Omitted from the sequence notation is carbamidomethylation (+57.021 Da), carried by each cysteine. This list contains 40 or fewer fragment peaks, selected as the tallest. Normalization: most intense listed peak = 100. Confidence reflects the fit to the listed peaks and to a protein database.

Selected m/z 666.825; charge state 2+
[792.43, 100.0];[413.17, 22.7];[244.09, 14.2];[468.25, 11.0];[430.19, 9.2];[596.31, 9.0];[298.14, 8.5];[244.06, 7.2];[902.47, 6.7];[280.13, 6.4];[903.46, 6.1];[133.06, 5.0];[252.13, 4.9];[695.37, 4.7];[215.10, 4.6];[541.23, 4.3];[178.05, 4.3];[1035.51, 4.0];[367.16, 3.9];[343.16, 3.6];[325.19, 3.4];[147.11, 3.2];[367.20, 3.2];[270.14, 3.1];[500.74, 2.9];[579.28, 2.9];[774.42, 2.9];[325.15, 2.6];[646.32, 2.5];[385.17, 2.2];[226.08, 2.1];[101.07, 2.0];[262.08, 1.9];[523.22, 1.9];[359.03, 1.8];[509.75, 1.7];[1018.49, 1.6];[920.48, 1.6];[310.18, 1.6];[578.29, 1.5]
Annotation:
101.07  imm(Q)
147.11  y1+
215.10  int VD
244.09  int DQ
270.14  a3+
280.13  b3-H2O+
298.14  b3+
310.18  y2+
325.19  int QPV
343.16  int VDQ
367.20  y3+
385.17  a4+
413.17  b4+
430.19  int SVDQ
468.25  y4+
509.75  y9-NH3++
523.22  b5-H2O+
541.23  b5+
578.29  y5-H2O+
579.28  y5-NH3+
596.31  y5+
646.32  int PVQTGY
695.37  y6+
774.42  y7-H2O+
792.43  y7+
902.47  y8-H2O+
903.46  y8-NH3+
920.48  y8+
1018.49  y9-NH3+
1035.51  y9+
Call: (pyro)-QSVDQPVQTGYK
Estimated confidence: 99%
Mods: cyclisation to pyroglutamate on the N-terminus; Cleavages seen: 9 of 11; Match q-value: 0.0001; Residues whose order the peaks leave open: Q1-V3

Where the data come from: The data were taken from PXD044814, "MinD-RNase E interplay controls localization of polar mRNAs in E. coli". Taxonomy: Escherichia coli. Sample conditions: strain: chi1488 (minicell-producing); material: minicells (cell poles); extract: anti-GFP pull-down of MS2-GFP-bound RNA, on-bead tryptic digest. For digestion, trypsin was used. MS instrument: Q Exactive Plus. Fragments with a clear isotope pattern were recalculated as singly charged ions.